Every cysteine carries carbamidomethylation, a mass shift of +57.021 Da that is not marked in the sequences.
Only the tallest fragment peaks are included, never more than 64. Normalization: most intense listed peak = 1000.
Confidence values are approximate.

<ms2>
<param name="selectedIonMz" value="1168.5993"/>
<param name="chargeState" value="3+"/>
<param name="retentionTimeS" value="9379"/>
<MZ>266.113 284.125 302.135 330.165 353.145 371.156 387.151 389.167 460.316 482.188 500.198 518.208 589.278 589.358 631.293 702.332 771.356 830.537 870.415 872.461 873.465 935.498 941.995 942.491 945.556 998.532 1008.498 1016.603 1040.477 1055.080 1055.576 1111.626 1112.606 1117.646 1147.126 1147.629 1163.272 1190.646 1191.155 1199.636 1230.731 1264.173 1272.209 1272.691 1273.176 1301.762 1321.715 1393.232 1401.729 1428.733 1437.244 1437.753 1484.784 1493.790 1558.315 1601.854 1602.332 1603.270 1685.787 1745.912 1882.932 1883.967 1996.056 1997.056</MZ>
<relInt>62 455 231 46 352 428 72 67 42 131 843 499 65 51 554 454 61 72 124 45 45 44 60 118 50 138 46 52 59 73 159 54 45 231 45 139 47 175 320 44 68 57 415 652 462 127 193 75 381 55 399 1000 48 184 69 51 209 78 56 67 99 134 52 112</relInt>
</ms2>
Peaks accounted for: 284.125 -> b3-18, 302.135 -> b3, 330.165 -> SEL internal, 371.156 -> b4-18, 389.167 -> b4, 460.316 -> y4, 500.198 -> b5-18, 518.208 -> b5, 589.358 -> y5, 631.293 -> b6, 702.332 -> b7, 830.537 -> y7, 873.465 -> y16^2+, 941.995 -> y17^2+, 942.491 -> y17^2+ iso1, 945.556 -> y8, 998.532 -> y18^2+, 1016.603 -> y9, 1055.080 -> y19^2+, 1055.576 -> y19^2+ iso1, 1111.626 -> y20^2+, 1117.646 -> y10, 1147.126 -> y21^2+, 1190.646 -> y22^2+, 1191.155 -> y22^2+ iso1, 1230.731 -> y11, 1301.762 -> y12, 1321.715 -> y24^2+, 1393.232 -> y25-17^2+, 1401.729 -> y25^2+, 1428.733 -> y26-17^2+, 1437.244 -> y26^2+, 1437.753 -> y26^2+ iso1, 1484.784 -> y27-18^2+, 1493.790 -> y27^2+, 1558.315 -> y28^2+, 1601.854 -> y29^2+, 1745.912 -> y16, 1996.056 -> y18, 1997.056 -> y18 iso1
Top candidate: [Acetyl]-ASTSELACVYSALILHDDDVAITADKIETLVK 0.99
Modified residues: acetylation on the N-terminus; Precursor mass error: +0.2 ppm; Share of listed intensity explained: 70%; Backbone bonds with an ion: 21 of 31; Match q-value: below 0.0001; Protein match: Large ribosomal subunit protein P1 (NEMVEDRAFT_v1g186829, A7S837); Protein positions: 2-33; Neutral mass: 3502.776 Da; Residues the ladder does not order: A1-T3, V9-Y10, D17-V20, K26-I27, T29-K32

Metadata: Sample organism: Nematostella vectensis. Eggs dejellied with cysteine; lysis in 8 M urea/ammonium bicarbonate, DTT/iodoacetamide, trypsin digestion, C18 StageTip desalting; nanoUHPLC 180-min gradient on 50 cm PepMap C18, Q Exactive Plus, data-dependent top-15 HCD. The peptides come from proteins digested with trypsin. The peptide ions were fragmented by HCD.